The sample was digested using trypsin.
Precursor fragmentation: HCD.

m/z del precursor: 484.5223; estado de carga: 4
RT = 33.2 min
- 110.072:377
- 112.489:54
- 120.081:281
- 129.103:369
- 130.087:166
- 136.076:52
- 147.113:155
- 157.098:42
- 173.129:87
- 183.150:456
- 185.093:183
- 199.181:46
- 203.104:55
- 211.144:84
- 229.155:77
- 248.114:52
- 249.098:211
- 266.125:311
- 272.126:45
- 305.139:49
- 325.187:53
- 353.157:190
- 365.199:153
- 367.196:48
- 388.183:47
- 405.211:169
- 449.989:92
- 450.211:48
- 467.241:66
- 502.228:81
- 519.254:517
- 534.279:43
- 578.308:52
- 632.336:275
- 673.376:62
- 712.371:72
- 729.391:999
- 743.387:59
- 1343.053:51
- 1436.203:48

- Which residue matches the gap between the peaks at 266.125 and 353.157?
  Measured gap 87.032 versus residue mass 87.032: a match to serine (S).

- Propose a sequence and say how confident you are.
  * HQSPKITTSLLPINNGSK - 99%

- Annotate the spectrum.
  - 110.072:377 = Imm-H
- 112.489:54 = none
- 120.081:281 = none
- 129.103:369 = y1-18
- 130.087:166 = y1-17
- 136.076:52 = none
- 147.113:155 = y1
- 157.098:42 = int SP-28
- 173.129:87 = none
- 183.150:456 = int LP-28
- 185.093:183 = int SP
- 199.181:46 = none
- 203.104:55 = int TT
- 211.144:84 = int LP
- 229.155:77 = none
- 248.114:52 = b2-18
- 249.098:211 = b2-17
- 266.125:311 = b2
- 272.126:45 = none
- 305.139:49 = none
- 325.187:53 = int PIN
- 353.157:190 = b3
- 365.199:153 = y7^2
- 367.196:48 = none
- 388.183:47 = y4-17
- 405.211:169 = y4
- 449.989:92 = none
- 450.211:48 = b4
- 467.241:66 = none
- 502.228:81 = y5-17
- 519.254:517 = y5
- 534.279:43 = none
- 578.308:52 = b5
- 632.336:275 = y6
- 673.376:62 = b6-18
- 712.371:72 = y7-17
- 729.391:999 = y7
- 743.387:59 = none
- 1343.053:51 = none
- 1436.203:48 = none

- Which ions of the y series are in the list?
  y1, y4, y5, y6 and y7.

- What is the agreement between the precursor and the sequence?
  The m/z calculates to 484.5219, so the error is +0.8 ppm.